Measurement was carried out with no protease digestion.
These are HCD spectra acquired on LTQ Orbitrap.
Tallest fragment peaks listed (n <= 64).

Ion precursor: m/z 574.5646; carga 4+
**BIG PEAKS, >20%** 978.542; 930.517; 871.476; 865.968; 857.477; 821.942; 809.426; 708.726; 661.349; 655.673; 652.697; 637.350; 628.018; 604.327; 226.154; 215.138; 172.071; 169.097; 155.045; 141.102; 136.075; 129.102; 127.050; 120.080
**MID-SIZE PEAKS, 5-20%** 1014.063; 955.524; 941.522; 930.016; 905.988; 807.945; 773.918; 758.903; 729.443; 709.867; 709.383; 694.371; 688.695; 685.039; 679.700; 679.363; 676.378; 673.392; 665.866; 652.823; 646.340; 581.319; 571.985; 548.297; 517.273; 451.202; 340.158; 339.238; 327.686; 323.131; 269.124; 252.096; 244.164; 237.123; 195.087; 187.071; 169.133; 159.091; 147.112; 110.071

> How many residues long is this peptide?
A total of 20 residues.

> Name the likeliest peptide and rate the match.
#1 GNPAPKITWYRNGQRLEVPV, probability 99%

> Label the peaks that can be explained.
215.138 [y2], 665.866 [y11(2+)], 758.903 [y12(2+)], 809.426 [y13(2+)], 865.968 [y14(2+)], 930.016 [y15(2+)], 978.542 [y16(2+)], 652.697 [y16(3+)], 1014.063 [y17(2+)], 676.378 [y17(3+)], 708.726 [y18(3+)], 172.071 [b2], 269.124 [b3], 340.158 [b4], 661.349 [b17(3+)], 694.371 [b18(3+)], 155.045 [b2-NH3], 252.096 [b3-NH3], 323.131 [b4-NH3], 141.102 [internal-PA-CO], 169.097 [internal-PA], 226.154 [internal-PK], 339.238 [internal-PKI], 136.075 [imm Y], 159.091 [imm W], 930.517 [y15(2+) isotope]

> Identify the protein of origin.
Basal cell adhesion molecule (BCAM, P50895), residues 177 to 196.

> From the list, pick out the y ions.
y2, y11, y12, y13, y14, y15, y16, y17 and y18.

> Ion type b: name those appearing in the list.
b2, b3, b4, b17 and b18.